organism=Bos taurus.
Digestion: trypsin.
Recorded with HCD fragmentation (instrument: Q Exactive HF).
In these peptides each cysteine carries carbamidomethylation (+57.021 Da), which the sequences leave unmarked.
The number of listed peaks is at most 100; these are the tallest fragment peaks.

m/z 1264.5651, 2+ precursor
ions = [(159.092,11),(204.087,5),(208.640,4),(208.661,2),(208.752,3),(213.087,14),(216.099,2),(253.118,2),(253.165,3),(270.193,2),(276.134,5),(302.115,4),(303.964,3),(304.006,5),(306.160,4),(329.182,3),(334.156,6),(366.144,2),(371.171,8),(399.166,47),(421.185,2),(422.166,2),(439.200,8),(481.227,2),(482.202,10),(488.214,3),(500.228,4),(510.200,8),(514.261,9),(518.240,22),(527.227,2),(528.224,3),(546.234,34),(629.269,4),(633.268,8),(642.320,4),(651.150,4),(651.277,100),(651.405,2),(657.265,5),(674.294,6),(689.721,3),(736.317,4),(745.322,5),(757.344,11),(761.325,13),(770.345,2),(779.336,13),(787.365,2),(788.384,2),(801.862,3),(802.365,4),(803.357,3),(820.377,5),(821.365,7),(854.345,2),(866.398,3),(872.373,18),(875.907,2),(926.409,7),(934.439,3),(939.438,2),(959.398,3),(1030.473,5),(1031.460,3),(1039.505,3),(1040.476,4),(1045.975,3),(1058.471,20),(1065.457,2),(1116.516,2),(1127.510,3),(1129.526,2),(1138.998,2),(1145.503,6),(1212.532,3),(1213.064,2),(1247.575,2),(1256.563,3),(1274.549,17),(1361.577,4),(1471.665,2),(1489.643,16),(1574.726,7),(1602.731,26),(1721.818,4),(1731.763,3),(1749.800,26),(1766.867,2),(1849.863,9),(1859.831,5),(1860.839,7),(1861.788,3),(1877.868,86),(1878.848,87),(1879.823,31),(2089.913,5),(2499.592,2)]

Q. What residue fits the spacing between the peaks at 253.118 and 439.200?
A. Here the gap is 186.082, a match for tryptophan (W) with its residue mass of 186.079.

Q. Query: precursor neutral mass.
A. The m/z less the proton mass (1.00728), all multiplied by 2, is 2527.116 Da.

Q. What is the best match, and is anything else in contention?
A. {"LREDQDDSVSESQIFQPDWFS": 0.99}

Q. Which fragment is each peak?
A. 159.092 [imm W]; 213.087 [int. PD]; 216.099 [int. SQ]; 253.118 [y2]; 253.165 [b2-NH3]; 270.193 [b2]; 276.134 [int. FQ]; 302.115 [int. DW]; 306.160 [int. WF-CO]; 329.182 [int. SQI]; 334.156 [int. WF]; 399.166 [int. PDW]; 421.185 [y3-H2O]; 439.200 [y3]; 488.214 [int. FQPD]; 514.261 [b4]; 527.227 [int. QPDW]; 546.234 [int. PDWF]; 629.269 [b11-NH3++]; 633.268 [y5-H2O]; 642.320 [b5]; 651.277 [y5]; 736.317 [b13-H2O++]; 745.322 [b13++]; 757.344 [b6]; 761.325 [y6-H2O]; 779.336 [y6]; 801.862 [b14++]; 802.365 [b14++ M+1]; 866.398 [b15-H2O++]; 872.373 [b7]; 926.409 [y7]; 939.438 [b16++]; 959.398 [b8]; 1030.473 [a9]; 1039.505 [y8]; 1040.476 [b9-H2O]; 1058.471 [b9]; 1127.510 [b10-H2O]; 1145.503 [b10]; 1256.563 [b11-H2O]; 1274.549 [b11]; 1361.577 [b12]; 1489.643 [b13]; 1574.726 [a14]; 1602.731 [b14]; 1731.763 [b15-H2O]; 1749.800 [b15]; 1849.863 [a16]; 1859.831 [b16-H2O]; 1860.839 [b16-NH3]; 1877.868 [b16]; 2089.913 [b18]

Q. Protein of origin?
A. Thyrotropin releasing hormone (A0A2V2), residues 189 to 209 (other genes whose proteins hold it: 1).

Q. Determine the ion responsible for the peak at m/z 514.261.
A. m/z: 514.261 | Ion: b4 | Description: the first 4 residues (LRED), charge 1+

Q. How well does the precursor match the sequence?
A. Calculated m/z 1264.5642 implies an error of +0.7 ppm.